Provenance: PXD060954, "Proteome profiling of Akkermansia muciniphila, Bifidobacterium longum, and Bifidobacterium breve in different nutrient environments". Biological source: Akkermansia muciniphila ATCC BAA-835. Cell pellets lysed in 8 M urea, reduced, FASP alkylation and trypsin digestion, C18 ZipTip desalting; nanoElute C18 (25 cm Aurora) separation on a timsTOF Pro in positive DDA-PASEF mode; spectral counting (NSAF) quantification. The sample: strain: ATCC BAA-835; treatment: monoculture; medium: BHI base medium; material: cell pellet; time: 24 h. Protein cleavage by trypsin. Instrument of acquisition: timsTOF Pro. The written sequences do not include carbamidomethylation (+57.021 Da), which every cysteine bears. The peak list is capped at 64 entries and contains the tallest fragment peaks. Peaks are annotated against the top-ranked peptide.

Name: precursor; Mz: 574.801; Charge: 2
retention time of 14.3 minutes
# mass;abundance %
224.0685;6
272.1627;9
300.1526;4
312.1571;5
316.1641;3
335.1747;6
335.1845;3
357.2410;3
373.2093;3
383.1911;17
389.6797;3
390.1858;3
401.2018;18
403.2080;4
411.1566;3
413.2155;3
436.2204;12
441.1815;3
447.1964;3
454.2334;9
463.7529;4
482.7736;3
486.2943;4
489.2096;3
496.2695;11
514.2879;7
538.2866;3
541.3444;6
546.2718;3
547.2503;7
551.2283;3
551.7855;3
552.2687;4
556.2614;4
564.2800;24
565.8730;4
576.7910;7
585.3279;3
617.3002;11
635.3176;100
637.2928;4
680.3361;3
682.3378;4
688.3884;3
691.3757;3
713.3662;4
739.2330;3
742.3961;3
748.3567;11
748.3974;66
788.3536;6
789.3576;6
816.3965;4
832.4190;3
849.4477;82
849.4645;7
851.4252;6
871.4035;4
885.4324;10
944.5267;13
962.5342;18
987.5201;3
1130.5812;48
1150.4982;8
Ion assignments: 335.1747 -> y3 +GMK, 436.2204 -> y4 +T, 564.2800 -> y5 +Q, 635.3176 -> y6 +A, 748.3974 -> y7 +L, 849.4477 -> y8 +T, 962.5342 -> y9 +L, 300.1526 -> b3 +GEL, 401.2018 -> b4 +T, 514.2879 -> b5 +L, 585.3279 -> b6 +A, 546.2718 -> y5-H2O, 547.2503 -> y5-NH3, 617.3002 -> y6-H2O, 832.4190 -> y8-NH3, 944.5267 -> y9-H2O, 383.1911 -> b4-H2O, 496.2695 -> b5-H2O, 272.1627 -> a3, 373.2093 -> a4, 486.2943 -> a5
Proposed peptides:
  GELTLAQTGMK (secure)
Mods: none
Monoisotopic mass: 1147.5907 Da
Cleavages seen: 7 of 10
Protein match: Phenylalanine--tRNA ligase alpha subunit (pheS, B2UP39)
Observed mass: 1147.587 Da
Stretches of unproven order: G1-E2, G9-K11